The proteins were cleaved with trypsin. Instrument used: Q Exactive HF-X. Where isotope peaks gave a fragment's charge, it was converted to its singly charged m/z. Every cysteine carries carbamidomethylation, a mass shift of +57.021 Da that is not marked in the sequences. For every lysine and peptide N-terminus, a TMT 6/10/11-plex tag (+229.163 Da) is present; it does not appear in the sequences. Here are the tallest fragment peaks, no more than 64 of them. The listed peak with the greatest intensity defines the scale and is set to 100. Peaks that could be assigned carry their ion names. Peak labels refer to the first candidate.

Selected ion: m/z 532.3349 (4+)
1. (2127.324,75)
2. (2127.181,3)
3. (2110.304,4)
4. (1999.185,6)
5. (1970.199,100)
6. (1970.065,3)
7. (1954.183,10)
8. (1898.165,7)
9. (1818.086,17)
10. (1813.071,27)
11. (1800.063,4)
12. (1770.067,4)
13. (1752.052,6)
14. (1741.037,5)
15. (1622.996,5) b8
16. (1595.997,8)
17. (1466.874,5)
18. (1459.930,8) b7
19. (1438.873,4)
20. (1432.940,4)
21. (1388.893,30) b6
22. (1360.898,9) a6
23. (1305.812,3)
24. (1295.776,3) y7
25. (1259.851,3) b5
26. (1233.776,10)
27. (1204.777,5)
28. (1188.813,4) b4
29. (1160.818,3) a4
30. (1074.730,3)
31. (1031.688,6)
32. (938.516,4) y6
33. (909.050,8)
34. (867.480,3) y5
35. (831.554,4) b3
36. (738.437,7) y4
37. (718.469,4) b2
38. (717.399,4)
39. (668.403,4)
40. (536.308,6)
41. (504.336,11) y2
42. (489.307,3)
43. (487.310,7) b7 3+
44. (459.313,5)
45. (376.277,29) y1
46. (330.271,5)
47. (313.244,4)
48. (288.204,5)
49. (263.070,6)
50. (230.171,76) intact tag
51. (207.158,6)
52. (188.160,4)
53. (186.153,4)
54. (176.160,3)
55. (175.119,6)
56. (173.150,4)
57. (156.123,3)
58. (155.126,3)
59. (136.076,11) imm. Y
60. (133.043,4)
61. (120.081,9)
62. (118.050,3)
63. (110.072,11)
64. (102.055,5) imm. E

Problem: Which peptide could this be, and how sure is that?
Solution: MKLKAEAYQK, almost certain, 99%

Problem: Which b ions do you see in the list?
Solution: b2, b3, b4, b5, b6, b7 and b8.

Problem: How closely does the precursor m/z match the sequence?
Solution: Calculated m/z 532.3349 implies an error of 0.0 ppm.